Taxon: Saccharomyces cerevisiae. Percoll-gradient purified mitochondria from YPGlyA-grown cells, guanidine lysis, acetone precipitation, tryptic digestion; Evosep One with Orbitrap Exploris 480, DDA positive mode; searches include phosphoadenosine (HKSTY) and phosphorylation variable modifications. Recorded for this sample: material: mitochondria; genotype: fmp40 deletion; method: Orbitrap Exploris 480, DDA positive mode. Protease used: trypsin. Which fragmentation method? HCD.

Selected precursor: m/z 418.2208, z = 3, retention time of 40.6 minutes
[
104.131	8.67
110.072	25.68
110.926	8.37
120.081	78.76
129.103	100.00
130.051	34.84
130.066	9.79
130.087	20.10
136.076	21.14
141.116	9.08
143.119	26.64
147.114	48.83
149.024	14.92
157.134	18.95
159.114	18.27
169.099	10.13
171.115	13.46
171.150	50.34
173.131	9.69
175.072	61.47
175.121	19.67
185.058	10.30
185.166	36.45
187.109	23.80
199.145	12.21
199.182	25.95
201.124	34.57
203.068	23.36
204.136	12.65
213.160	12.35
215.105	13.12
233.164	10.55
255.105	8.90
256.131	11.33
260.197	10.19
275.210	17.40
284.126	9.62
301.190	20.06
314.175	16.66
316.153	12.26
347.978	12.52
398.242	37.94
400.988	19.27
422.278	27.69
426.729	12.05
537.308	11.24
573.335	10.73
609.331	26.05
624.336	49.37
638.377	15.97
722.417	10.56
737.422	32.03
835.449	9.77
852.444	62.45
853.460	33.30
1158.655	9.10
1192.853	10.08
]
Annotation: 147.11 is y_1; 275.21 is y_2; 422.28 is y_3; 537.31 is y_4; 624.34 is y_5; 737.42 is y_6; 852.44 is y_7; 426.73 is y_7^2+; 203.07 is b_2; 129.10 is y_1-H2O; 130.09 is y_1-NH3; 185.06 is b_2-H2O; 284.13 is b_3-H2O; 175.07 is a_2; 314.18 is int. VVD; 316.15 is int. DLS; 120.08 is Imm-F
Rank 1: DSVVDLSDFKK
How sure: 99%
Runners-up: none
Modified residues: none | Elemental formula: C55H89N13O20 | Precursor mass error: +4.7 ppm | Explained intensity: 45% | Bonds covered: 8 of 10 | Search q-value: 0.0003 | Taxon: Saccharomyces cerevisiae